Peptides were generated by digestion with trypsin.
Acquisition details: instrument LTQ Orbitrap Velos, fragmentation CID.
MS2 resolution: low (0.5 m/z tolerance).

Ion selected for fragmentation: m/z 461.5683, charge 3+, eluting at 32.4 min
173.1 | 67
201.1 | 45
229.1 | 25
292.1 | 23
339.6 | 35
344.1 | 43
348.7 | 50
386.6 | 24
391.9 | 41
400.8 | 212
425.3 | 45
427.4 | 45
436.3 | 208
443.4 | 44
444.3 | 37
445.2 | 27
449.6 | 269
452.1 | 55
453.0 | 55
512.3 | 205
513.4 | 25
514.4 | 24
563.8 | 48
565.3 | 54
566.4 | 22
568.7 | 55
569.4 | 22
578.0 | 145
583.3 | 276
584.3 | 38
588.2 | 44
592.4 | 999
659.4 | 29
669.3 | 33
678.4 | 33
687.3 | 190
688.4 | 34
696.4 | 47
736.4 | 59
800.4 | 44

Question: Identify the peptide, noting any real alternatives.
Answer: LDSSGQVIASSYR 99%

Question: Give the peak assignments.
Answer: y(3) +SYR 425.3 | y(4) +S 512.3 | y(5) +A 583.3 | y(5)²⁺ 292.1 | y(6) +I 696.4 | y(6)²⁺ 348.7 | y(11)²⁺ 578.0 | b(2) +LD 229.1 | b(6) 588.2 | b(7) +V 687.3 | b(7)²⁺ 344.1 | b(8) +I 800.4 | b(8)²⁺ 400.8 | b(9)²⁺ +A 436.3 | y(5)-H2O 565.3 | y(6)-H2O 678.4 | b(7)-H2O 669.3 | a(2) 201.1 | y(4)+i 513.4 | y(5)+i 584.3 | b(7)+i 688.4

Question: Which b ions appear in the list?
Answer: b2, b6, b7, b8 and b9.

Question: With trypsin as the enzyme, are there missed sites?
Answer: Missed cleavages: none.

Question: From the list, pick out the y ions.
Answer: y3, y4, y5, y6 and y11.